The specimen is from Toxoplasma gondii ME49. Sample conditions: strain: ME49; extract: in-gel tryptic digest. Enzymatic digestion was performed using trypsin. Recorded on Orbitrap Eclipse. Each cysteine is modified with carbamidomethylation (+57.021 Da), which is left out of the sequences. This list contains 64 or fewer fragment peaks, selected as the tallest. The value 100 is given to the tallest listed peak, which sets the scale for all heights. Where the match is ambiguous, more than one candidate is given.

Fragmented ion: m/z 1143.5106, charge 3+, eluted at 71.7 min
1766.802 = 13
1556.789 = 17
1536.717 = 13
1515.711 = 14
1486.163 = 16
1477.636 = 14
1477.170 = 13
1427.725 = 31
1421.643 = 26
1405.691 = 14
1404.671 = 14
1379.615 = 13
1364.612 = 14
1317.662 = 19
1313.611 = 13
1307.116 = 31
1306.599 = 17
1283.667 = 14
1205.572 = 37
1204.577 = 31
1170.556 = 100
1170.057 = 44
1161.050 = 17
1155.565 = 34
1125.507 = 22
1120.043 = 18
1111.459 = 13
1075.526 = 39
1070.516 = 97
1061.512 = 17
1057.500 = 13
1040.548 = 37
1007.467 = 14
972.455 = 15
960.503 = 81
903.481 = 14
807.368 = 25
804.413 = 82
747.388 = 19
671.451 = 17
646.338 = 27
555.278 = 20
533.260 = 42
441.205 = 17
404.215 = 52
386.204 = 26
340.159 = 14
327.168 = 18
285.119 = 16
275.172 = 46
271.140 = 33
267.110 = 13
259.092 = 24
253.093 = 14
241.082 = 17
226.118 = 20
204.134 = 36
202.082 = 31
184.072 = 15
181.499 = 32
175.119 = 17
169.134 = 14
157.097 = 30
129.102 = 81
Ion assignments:
ion	m/z
y22++ isotope	1170.556
y8	804.413
y10	960.503
a2	129.102
y4	404.215
y3	275.172
y22++	1170.057
y5	533.260
y11	1075.526
y23++	1205.572
y2	204.134
b3	271.140
internal NS	202.082
y12	1204.577
b2	157.097
y6	646.338
y4-H2O	386.204
internal EE	259.092
internal PQTLD	555.278
internal PQ	226.118
y7	747.388
y13	1317.662
internal PQT	327.168
y22-H2O++	1161.050
b5-H2O	441.205
y25++	1306.599
internal EE-H2O	241.082
internal NS-H2O	184.072
b4-H2O	340.159
y9	903.481
y14	1404.671
y15-NH3	1515.711
internal DH	253.093
y20++	1057.500
y17-H2O	1766.802
Best match: GVNSTENDSDAPQTLDHDQSLEDGVGTLEEAGK - 0.99
PTMs: none | Observed mass: 3427.510 Da | Stretches of unproven order: G1-V2, S4-D8, S9-D10, P12-Q13, T14-Q19, G32-K33